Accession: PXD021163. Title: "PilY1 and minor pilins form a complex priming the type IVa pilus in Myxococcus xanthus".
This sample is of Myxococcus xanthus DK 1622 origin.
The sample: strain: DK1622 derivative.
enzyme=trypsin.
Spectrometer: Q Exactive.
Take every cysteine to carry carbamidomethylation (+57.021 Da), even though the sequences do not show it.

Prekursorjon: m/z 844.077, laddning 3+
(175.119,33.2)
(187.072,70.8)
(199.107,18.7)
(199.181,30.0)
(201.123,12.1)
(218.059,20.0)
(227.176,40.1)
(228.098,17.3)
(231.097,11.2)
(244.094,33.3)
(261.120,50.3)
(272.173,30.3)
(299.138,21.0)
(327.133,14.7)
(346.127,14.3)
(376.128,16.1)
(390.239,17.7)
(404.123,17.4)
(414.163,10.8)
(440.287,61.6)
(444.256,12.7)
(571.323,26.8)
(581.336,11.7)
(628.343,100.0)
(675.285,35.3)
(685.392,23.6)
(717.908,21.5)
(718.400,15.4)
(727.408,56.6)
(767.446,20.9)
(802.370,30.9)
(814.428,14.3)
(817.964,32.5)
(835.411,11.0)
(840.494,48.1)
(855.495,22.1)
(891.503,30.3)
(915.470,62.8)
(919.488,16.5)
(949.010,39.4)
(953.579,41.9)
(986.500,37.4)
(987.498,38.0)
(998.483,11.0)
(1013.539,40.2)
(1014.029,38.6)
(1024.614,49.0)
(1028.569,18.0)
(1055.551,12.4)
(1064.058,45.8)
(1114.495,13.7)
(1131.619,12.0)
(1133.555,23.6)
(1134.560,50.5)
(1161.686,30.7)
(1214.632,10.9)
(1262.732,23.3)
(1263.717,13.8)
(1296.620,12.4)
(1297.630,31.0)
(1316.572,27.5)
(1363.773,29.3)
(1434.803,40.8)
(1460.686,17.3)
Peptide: DAGCTEDFTVATTHALLVGPAVER
Match confidence: 0.99
PTMs: only the fixed ones; Theoretical neutral mass: 2529.2170 Da; Bond coverage: 19 of 23; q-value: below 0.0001; Protein: ribose-phosphate diphosphokinase (MXAN_7156, Q1CWF4); Residues: 238-261; Taxon: Myxococcus xanthus; Neutral mass: 2529.209 Da
What each peak is: 175.119 = y1 +R, 571.323 = y5, 628.343 = y6 +G, 727.408 = y7 +V, 840.494 = y8 +L, 953.579 = y9 +L, 1024.614 = y10 +A, 1161.686 = y11 +H, 581.336 = y11++, 1262.732 = y12 +T, 1363.773 = y13 +T, 1434.803 = y14 +A, 717.908 = y14++, 767.446 = y15++ +V, 817.964 = y16++ +T, 891.503 = y17++ +F, 949.010 = y18++ +D, 1013.539 = y19++ +E, 1064.058 = y20++ +T, 187.072 = b2 +DA, 244.094 = b3 +G, 404.123 = b4 +C, 1055.551 = y20-NH3++, 376.128 = a4, 199.181 = internal LL-CO, 201.123 = internal TV, 218.059 = internal GC, 227.176 = internal LL, 231.097 = internal TE, 346.127 = internal TED